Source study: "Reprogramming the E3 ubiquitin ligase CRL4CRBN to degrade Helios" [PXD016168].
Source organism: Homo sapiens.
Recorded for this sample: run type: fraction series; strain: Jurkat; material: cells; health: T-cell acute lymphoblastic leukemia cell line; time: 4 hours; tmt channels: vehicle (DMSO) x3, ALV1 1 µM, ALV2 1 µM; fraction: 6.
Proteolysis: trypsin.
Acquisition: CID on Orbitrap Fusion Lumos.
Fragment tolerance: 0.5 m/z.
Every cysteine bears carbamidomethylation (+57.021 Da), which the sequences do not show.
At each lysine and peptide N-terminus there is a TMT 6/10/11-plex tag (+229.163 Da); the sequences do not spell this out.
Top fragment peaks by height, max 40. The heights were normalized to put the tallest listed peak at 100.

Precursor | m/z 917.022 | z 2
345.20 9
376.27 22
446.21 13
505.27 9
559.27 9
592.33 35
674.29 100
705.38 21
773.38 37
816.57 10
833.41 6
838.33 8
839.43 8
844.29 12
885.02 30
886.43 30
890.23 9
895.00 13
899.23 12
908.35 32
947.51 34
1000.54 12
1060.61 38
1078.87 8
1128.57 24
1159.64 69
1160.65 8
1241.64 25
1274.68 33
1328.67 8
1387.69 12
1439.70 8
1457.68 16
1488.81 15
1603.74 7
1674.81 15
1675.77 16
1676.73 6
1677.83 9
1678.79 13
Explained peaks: y(1) +K at 376.27 | y(2) +E at 505.27 | y(3) +S at 592.33 | y(4) +I at 705.38 | y(5) +Q at 833.41 | y(6) +N at 947.51 | y(7) +L at 1060.61 | y(8) +V at 1159.64 | y(9) +D at 1274.68 | y(10) +I at 1387.69 | y(11) +T at 1488.81 | b(1) +D at 345.20 | b(2) +T at 446.21 | b(3) +I at 559.27 | b(4) +D at 674.29 | b(5) +V at 773.38 | b(6) +L at 886.43 | b(7) +N at 1000.54 | b(8) +Q at 1128.57 | b(9) +I at 1241.64 | b(10) +S at 1328.67 | b(11) +E at 1457.68 | b(11)-18 at 1439.70 | prec-18(2+) at 908.35 | y(8)+i at 1160.65
Suggested sequence: DTIDVLNQISEK, probability 99%
Formula: C74[13C]8H139N17[15N]2O27; Calculated mass: 1832.0297 Da; Explained intensity: 78%; Precursor neutral mass: 1832.029 Da; Stretches of unproven order: none